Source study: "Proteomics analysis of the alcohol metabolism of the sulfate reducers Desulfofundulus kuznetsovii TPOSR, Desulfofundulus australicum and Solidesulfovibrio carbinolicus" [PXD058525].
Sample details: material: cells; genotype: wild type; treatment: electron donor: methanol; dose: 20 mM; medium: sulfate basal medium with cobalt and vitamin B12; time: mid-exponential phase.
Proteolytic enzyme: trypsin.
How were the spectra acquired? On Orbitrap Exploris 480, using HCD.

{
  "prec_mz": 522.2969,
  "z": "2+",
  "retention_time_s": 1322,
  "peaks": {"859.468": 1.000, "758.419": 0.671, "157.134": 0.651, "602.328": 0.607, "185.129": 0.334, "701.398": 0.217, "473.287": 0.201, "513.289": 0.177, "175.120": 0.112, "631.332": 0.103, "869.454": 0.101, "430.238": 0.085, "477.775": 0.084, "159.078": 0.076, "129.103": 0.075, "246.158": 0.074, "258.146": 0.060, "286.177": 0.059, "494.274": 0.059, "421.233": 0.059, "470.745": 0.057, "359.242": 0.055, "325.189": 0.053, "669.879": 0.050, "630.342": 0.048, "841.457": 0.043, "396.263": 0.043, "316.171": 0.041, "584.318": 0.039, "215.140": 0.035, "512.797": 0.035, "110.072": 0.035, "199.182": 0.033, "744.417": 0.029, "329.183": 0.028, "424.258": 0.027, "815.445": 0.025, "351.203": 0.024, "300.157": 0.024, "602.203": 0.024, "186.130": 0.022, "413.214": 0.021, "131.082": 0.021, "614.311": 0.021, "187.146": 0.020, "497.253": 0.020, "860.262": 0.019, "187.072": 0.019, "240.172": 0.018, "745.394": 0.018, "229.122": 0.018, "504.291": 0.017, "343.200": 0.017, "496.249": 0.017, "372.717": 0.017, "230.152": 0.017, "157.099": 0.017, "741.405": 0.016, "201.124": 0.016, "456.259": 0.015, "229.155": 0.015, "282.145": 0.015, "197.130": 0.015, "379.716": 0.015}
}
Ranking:
1) ALTGVENLAR: very strong
Modifications: none | Formula: C44H78N14O15 | Share of listed intensity explained: 83% | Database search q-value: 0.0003 | Observed mass: 1042.579 Da | Order taken from the database: A1-L2
Ions assigned:
internal GV-CO 129.103
internal TG-CO 131.082
internal GV 157.099
a(2) 157.134
internal TG 159.078
y(1) 175.120
b(2) 185.129
b(2) 13C 186.130
internal LT-CO 187.146
internal LT-H2O 197.130
internal LT 215.140
y(2) 246.158
internal TGV 258.146
b(3) 286.177
b(4)-H2O 325.189
b(4) 343.200
y(6) 2+ 351.203
y(3) 359.242
y(7) 2+ 379.716
y(8)-H2O 2+ 421.233
b(5)-H2O 424.258
y(8) 2+ 430.238
y(4)-NH3 456.259
y(4) 473.287
y(9)-H2O 2+ 477.775
parent-H2O 2+ 513.289
y(5)-H2O 584.318
y(5) 602.328
y(6) 701.398
y(7) 758.419
y(8)-H2O 841.457
y(8) 859.468
Likely also present: EGLLHATFR/2 at m/z 522.29, with b(2) 187.072, b(3) 300.157, y(4) 494.274, y(5) 631.332, y(6) 744.417, b(8) 869.454